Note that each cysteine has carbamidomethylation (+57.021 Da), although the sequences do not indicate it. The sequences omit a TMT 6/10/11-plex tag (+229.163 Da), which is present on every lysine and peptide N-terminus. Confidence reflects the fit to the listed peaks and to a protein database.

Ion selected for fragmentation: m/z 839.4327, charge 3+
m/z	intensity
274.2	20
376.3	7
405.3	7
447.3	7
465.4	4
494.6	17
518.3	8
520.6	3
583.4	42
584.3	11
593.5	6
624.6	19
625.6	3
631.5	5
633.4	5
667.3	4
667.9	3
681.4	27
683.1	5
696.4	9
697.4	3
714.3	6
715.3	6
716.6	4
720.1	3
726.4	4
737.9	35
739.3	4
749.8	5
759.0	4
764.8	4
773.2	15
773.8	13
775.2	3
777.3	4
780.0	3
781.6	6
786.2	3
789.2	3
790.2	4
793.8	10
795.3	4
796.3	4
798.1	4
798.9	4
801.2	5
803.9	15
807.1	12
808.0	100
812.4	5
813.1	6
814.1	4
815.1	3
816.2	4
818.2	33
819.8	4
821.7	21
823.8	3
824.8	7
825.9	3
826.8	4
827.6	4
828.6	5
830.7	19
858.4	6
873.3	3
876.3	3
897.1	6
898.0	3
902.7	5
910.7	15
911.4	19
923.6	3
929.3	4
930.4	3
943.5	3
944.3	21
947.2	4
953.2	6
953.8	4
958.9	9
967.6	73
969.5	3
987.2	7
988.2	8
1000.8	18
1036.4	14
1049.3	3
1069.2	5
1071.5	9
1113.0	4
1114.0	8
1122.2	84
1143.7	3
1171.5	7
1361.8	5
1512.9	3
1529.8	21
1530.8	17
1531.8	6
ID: QLSWNAANATQDPGHLPPDVR
Probability correct: 90%
Calculated monoisotopic mass: 2515.2771 Da; Explained intensity: 34%; Protein: G-protein-signaling modulator 1 (GPSM1, Q86YR5); Position in protein: 162-182; Protein's organism: Homo sapiens; Observed mass: 2515.276 Da; Order not fixed by the main ion series: Q1-N5, N8-D12, P13-H15, P17-D19, V20-R21
Peak annotations:
1122.2: b19++
967.6: b16++
583.4: y5+
1529.8: b12+
274.2: y2+
911.4: b15++ or b6-H2O+
1000.8: b7+
1530.8: b12+ 13C
494.6: y9++
584.3: y5+ 13C
696.4: y6+
1071.5: y20-NH3++ or y20-H2O++
858.4: b5+
726.4: b4-H2O+
759.0: y14++
697.4: y6+ 13C

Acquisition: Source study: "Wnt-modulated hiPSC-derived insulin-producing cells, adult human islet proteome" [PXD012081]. Source species: Homo sapiens. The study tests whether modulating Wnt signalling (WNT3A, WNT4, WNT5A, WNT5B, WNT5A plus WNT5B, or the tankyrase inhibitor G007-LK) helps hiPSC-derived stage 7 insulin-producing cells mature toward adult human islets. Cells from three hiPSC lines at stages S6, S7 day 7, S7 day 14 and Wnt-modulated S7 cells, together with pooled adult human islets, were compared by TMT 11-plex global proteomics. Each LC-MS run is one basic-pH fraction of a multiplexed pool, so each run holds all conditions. Sample details: run type: fraction series; material: hiPSC-derived pancreatic endocrine cells and adult pancreatic islets (mixed in TMT pool); extract: basic pH reversed-phase peptide fraction. The enzyme used for digestion was trypsin. These are CID spectra acquired on Orbitrap Fusion. Fragment masses are of low resolution, good to about 0.5 m/z.